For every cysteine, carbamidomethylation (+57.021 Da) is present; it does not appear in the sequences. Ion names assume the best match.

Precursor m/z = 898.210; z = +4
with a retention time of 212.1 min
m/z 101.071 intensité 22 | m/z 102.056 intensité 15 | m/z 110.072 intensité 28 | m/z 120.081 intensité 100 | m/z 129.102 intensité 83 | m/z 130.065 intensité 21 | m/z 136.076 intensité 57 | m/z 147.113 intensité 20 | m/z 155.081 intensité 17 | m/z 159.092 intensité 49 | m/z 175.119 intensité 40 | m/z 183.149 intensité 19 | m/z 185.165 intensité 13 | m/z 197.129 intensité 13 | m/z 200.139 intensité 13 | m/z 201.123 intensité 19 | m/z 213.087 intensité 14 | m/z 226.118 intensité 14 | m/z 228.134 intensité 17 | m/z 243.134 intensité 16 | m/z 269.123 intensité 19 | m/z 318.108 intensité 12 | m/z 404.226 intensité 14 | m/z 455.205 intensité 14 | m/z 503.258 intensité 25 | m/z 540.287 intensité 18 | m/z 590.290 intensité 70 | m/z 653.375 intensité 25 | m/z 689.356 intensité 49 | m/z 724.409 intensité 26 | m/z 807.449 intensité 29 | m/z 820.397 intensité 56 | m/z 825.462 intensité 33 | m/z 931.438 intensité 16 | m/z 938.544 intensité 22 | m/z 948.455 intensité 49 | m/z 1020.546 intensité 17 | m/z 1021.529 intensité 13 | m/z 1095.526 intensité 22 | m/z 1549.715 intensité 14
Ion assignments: 175.119 = y1 +R, 503.258 = y4 +AQE, 590.290 = y5 +S, 689.356 = y6 +V, 820.397 = y7 +M, 948.455 = y8 +Q, 1095.526 = y9 +F, 1549.715 = y13, 540.287 = b5, 653.375 = b6 +I, 724.409 = b7 +A, 825.462 = b8 +T, 938.544 = b9 +I, 1020.546 = b19²⁺, 931.438 = y8-NH3, 807.449 = b8-H2O, 404.226 = b8-H2O²⁺, 155.081 = internal-PG, 200.139 = internal-LN-CO, 201.123 = internal-SI, 228.134 = internal-LN, 269.123 = internal-PGN, 455.205 = internal-PGNW, 101.071 = imm(Q), 102.056 = imm(E), 120.081 = imm(F), 159.092 = imm(W)
Possible identities:
1. RQAPSIATIGSTCDLNLKIPGNWFQMVSAQER picked at isotope +1 90%
Monoisotopic mass: 3587.7977 Da; Cleavages seen: 13 of 31; Source protein: Filamin-C (FLNC, Q14315)

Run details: The sample analysed here came from Homo sapiens. The sample: material: primary fibroblasts; treatment: untreated control; extract: cytoplasmic fraction; method: LC-MS/MS data-dependent, Q Exactive, label-free. Proteolytic enzyme: trypsin. Spectra were acquired by HCD fragmentation.